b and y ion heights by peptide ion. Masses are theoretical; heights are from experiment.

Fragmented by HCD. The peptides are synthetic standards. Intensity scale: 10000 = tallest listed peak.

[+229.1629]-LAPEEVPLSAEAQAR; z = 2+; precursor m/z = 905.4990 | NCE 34
175.119: I = 1400 (y1), 246.156: I = 300 (y2), 343.254: I = 8599 (b1), 374.215: I = 200 (y3), 414.291: I = 10000 (b2), 445.252: I = 2300 (y4), 511.344: I = 100 (b3), 574.294: I = 200 (y5), 640.387: I = 800 (b4), 645.331: I = 300 (y6),
732.363: I = 400 (y7), 769.429: I = 2600 (b5), 845.448: I = 200 (y8), 868.498: I = 2600 (b6), 942.500: I = 3301 (y9), 1041.569: I = 1100 (y10), 1078.635: I = 200 (b8), 1165.667: I = 100 (b9), 1170.611: I = 500 (y11), 1299.654: I = 100 (y12),
1365.746: I = 200 (b11), 1396.707: I = 2700 (y13), 1467.744: I = 900 (y14)

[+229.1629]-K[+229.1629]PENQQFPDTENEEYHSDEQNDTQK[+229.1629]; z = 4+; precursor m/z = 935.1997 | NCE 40
294.218: I = 1136 (b1 2+), 376.276: I = 4204 (y1), 407.265: I = 2159 (b3 2+), 464.287: I = 1704 (b4 2+), 504.334: I = 1818 (y2), 528.316: I = 5454 (b5 2+), 587.428: I = 5454 (b1), 592.345: I = 10000 (b6 2+), 605.382: I = 4546 (y3), 665.880: I = 4319 (b7 2+),
715.839: I = 1023 (y10 2+), 720.409: I = 1818 (y4), 771.919: I = 2842 (b9 2+), 822.443: I = 909 (b10 2+), 834.452: I = 2159 (y5), 886.965: I = 1591 (b11 2+), 927.566: I = 1250 (b4), 943.986: I = 1136 (b12 2+), 962.510: I = 1250 (y6), 1055.625: I = 1136 (b5),
1091.553: I = 1136 (y7), 1183.684: I = 1818 (b6), 1206.580: I = 1818 (y8), 1293.612: I = 2842 (y9), 1330.752: I = 1477 (b7), 1430.671: I = 909 (y10)

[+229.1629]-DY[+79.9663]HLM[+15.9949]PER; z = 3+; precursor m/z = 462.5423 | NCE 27
175.119: I = 2800 (y1), 201.111: I = 200 (y3 2+), 274.628: I = 300 (y4 2+), 304.162: I = 200 (y2), 331.171: I = 1100 (y5 2+), 345.197: I = 5400 (b1), 363.147: I = 10000 (b3 2+), 399.700: I = 300 (y6 2+), 401.214: I = 9302 (y3), 419.689: I = 5498 (b4 2+),
493.206: I = 3899 (b5 2+), 521.215: I = 2500 (y7 2+), 548.250: I = 3000 (y4), 588.227: I = 400 (b2), 606.254: I = 800 (b7 2+), 661.334: I = 1100 (y5), 725.286: I = 3899 (b3), 838.370: I = 300 (b4)

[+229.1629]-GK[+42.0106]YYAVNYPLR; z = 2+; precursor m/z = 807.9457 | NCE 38
175.119: I = 10000 (y1), 287.192: I = 3301 (b1), 288.203: I = 600 (y2), 385.256: I = 4700 (y3), 427.734: I = 2300 (b5 2+), 457.297: I = 9199 (b2), 548.319: I = 2800 (y4), 615.821: I = 500 (b8 2+), 620.361: I = 7900 (b3), 662.362: I = 1600 (y5),
761.430: I = 1600 (y6), 783.424: I = 7598 (b4), 832.468: I = 2300 (y7), 854.461: I = 9302 (b5), 953.529: I = 4299 (b6), 995.531: I = 2400 (y8), 1067.572: I = 6099 (b7), 1158.594: I = 2400 (y9), 1230.636: I = 1600 (b8), 1328.700: I = 700 (y10)

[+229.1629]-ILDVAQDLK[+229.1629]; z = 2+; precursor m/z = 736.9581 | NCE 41
343.254: I = 5298 (b1), 376.276: I = 4500 (y1), 456.338: I = 1700 (b2), 489.360: I = 5298 (y2), 571.365: I = 10000 (b3), 604.387: I = 1600 (y3), 670.434: I = 2100 (b4), 732.445: I = 2200 (y4), 741.471: I = 1600 (b5), 803.482: I = 1801 (y5),
869.529: I = 800 (b6), 902.551: I = 1600 (y6), 984.556: I = 2000 (b7), 1017.578: I = 900 (y7), 1097.640: I = 300 (b8), 1130.662: I = 1100 (y8)

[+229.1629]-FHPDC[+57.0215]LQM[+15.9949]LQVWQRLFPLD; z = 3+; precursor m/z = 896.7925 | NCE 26
247.129: I = 695 (y2), 344.182: I = 10000 (y3), 363.692: I = 417 (b4 2+), 443.708: I = 695 (b5 2+), 491.250: I = 1389 (y4), 500.250: I = 555 (b6 2+), 514.298: I = 1528 (b2), 564.279: I = 2222 (b7 2+), 637.797: I = 3889 (b8 2+), 694.339: I = 2222 (b9 2+),
726.377: I = 972 (b4), 758.368: I = 2917 (b10 2+), 760.435: I = 555 (y6), 807.902: I = 1945 (b11 2+), 888.494: I = 972 (y7), 1043.022: I = 695 (b14 2+), 1074.573: I = 2500 (y8), 1099.564: I = 2222 (b15 2+), 1173.098: I = 7500 (b16 2+), 1301.700: I = 555 (y10)

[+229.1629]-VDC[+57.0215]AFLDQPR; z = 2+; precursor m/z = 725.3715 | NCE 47
175.119: I = 10000 (y1), 272.172: I = 4600 (y2), 329.239: I = 3000 (b1), 400.230: I = 5200 (y3), 444.266: I = 8599 (b2), 515.257: I = 500 (y4), 604.296: I = 7100 (b3), 628.341: I = 200 (y5), 675.333: I = 6099 (b4), 775.410: I = 300 (y6),
822.402: I = 1801 (b5), 846.447: I = 300 (y7), 1006.477: I = 700 (y8), 1050.513: I = 400 (b7)

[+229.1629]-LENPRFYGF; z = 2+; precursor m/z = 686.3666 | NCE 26
166.086: I = 1000 (y1), 223.108: I = 1801 (y2), 343.254: I = 3999 (b1), 386.171: I = 1801 (y3), 420.250: I = 5601 (b5 2+), 472.297: I = 6699 (b2), 493.785: I = 1300 (b6 2+), 575.316: I = 2600 (b7 2+), 586.340: I = 10000 (b3), 786.393: I = 4500 (y6),
900.436: I = 7100 (y7), 1029.479: I = 5698 (y8)